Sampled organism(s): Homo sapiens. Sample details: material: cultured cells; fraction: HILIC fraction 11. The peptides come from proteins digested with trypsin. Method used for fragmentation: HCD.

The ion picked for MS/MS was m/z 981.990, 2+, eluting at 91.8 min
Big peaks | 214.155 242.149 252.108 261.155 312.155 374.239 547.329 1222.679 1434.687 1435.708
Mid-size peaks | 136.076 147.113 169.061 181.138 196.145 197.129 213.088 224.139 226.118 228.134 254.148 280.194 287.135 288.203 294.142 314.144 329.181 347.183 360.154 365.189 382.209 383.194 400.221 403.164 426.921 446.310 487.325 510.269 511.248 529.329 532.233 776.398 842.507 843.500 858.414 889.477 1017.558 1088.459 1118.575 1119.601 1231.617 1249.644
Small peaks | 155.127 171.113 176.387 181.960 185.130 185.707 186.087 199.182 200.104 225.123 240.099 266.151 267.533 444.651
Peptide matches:
#1 QLSAQGQMTQLC(cam)ELINK picked at isotope +1 0.60
#2 QLSAQGQ(deam)MTQLC(cam)ELINK 0.25
Protein match: COP9 signalosome complex subunit 3 (COPS3, Q9UNS2); Position in protein: 14-30; Taxon: Homo sapiens; Observed mass: 1961.965 Da (M+1 peak)
Assignments under the best match: 147.113 y1, 186.087 int. QG, 200.104 int. AQ, 214.155 a2, 224.139 b2-H2O, 225.123 b2-NH3, 228.134 int. IN, 242.149 b2, 261.155 y2, 287.135 int. SAQ, 312.155 b3-NH3, 314.144 int. QGQ, 329.181 b3, 374.239 y3, 382.209 b4-H2O, 383.194 b4-NH3, 400.221 b4, 403.164 int. LC(cam)E, 487.325 y4, 510.269 b5-H2O, 511.248 b5-NH3, 776.398 y6, 889.477 y7, 1017.558 y8, 1118.575 y9, 1231.617 y10-H2O, 1249.644 y10, 1434.687 y12